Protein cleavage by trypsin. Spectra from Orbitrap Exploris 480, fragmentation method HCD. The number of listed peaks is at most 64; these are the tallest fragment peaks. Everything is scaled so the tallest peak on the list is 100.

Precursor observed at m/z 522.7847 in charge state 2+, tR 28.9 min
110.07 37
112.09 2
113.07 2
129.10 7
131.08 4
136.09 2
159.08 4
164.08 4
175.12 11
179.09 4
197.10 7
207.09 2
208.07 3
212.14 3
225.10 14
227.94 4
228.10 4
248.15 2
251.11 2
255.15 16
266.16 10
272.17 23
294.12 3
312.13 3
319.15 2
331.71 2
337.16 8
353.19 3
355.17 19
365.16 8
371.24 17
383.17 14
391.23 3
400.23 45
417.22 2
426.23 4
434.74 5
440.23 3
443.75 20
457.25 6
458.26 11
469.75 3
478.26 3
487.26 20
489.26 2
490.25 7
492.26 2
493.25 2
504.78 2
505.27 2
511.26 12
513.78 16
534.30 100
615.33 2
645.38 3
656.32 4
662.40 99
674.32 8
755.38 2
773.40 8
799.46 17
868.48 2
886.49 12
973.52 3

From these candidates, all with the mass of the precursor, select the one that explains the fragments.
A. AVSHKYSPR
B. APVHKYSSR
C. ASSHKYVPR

Answer C: ASSHKYVPR. b and y ions matched in the spectrum: 5 for A, 3 for B and 17 for C.

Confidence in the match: 99%
Identified fragments: 110.07 H immonium | 112.09 R-17 immonium | 131.08 a(2) | 159.08 b(2) | 175.12 y(1) | 197.10 SH-28 internal | 207.09 SH-18 internal | 225.10 SH internal | 228.10 b(3)-18 | 255.15 y(2)-17 | 266.16 HK internal | 272.17 y(2) | 294.12 SSH-18 internal | 312.13 SSH internal | 331.71 y(5)(2+) | 353.19 SHK internal | 355.17 a(4) | 365.16 b(4)-18 | 371.24 y(3) | 383.17 b(4) | 391.23 KYV internal | 400.23 y(6)(2+) | 434.74 y(7)-18(2+) | 440.23 SSHK internal | 443.75 y(7)(2+) | 478.26 y(8)-18(2+) | 487.26 y(8)(2+) | 493.25 b(5)-18 | 511.26 b(5) | 513.78 p-18(2+) | 534.30 y(4) | 645.38 y(5)-17 | 656.32 b(6)-18 | 662.40 y(5) | 674.32 b(6) | 755.38 b(7)-18 | 773.40 b(7) | 799.46 y(6) | 868.48 y(7)-18 | 886.49 y(7) | 973.52 y(8)